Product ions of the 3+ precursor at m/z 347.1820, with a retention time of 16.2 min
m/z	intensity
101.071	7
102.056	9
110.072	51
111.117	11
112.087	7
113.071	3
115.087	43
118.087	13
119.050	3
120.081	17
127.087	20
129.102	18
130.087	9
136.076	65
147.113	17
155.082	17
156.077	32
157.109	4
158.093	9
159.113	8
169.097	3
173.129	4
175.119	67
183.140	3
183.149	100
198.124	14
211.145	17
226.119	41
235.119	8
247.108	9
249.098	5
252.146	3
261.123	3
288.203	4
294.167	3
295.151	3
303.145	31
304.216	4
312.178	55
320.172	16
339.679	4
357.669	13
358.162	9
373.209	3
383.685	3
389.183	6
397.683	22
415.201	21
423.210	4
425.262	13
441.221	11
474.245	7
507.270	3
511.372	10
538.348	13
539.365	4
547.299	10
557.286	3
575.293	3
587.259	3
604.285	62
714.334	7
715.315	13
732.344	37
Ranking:
#1 PLPQYEHR [near certain, 99%]
Modified residues: none
Theoretical neutral mass: 1038.5247 Da
Intensity explained: 61%
Bond coverage: 6 of 7
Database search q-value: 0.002
Protein match: Antigen peptide transporter 1 (TAP1, Q03518)
Location: 568-575
Taxon: Homo sapiens
Precursor neutral mass: 1038.524 Da
Labelled peaks: y1 = 175.119, y2 = 312.178, y3 = 441.221, y4 = 604.285, y5 = 732.344, y6²⁺ = 415.201, b2 = 211.145, y1-H2O = 157.109, y1-NH3 = 158.093, y2-H2O = 294.167, y2-NH3 = 295.151, y3-H2O = 423.210, y4-NH3 = 587.259, y5-H2O = 714.334, y5-NH3 = 715.315, y5-H2O²⁺ = 357.669, y5-NH3²⁺ = 358.162, a2 = 183.149, int PQ-CO = 198.124, int PQ = 226.119, int PQY = 389.183, immonium Q = 101.071, immonium E = 102.056, immonium H = 110.072, immonium R-NH3 = 112.087, immonium Y = 136.076

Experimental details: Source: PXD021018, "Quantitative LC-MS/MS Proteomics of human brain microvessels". Derived from Homo sapiens. Label-free quantitative proteomics of microvessels isolated from human brain samples to measure drug-metabolizing enzymes, transporters and other proteins for use in physiologically based pharmacokinetic models. The samples are individual donor brains. Sample conditions: material: brain microvessels; extract: tryptic peptides (FASP). Peptides were produced with trypsin as the protease. Tandem mass spectra were obtained on Q Exactive HF by means of HCD fragmentation.